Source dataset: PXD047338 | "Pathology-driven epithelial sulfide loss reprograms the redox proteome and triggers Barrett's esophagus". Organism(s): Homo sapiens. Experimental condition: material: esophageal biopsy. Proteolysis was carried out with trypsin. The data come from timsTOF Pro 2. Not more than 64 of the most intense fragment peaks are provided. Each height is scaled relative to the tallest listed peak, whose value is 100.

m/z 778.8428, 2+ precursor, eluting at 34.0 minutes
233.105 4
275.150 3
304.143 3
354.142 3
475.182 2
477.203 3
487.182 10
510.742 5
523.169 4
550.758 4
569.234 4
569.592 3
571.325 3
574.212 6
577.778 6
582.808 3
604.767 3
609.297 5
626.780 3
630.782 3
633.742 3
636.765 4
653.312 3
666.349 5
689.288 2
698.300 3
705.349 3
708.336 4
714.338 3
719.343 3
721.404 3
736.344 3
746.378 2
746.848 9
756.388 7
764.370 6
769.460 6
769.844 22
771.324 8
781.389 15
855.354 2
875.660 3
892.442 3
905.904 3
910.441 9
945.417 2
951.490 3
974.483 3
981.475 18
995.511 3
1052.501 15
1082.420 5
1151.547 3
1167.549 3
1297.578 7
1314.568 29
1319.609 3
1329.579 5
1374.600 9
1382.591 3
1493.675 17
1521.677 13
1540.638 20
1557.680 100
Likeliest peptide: EIM[Oxidation]DAAEDYAKER (0.99)
Modified residues: oxidation on M3; Theoretical neutral mass: 1555.6824 Da; Explained intensity: 30%; Bond coverage: 9 of 12; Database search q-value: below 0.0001; Neutral mass: 1555.671 Da; Residues the ladder does not order: Y9-E12
Assignments: 487.182 -> b4-H2O, 666.349 -> y5, 714.338 -> y12++, 764.370 -> y6-NH3, 769.844 -> prec-H2O++, 781.389 -> y6, 892.442 -> y7-H2O, 910.441 -> y7, 981.475 -> y8, 1052.501 -> y9, 1167.549 -> y10, 1314.568 -> y11, 1382.591 -> b12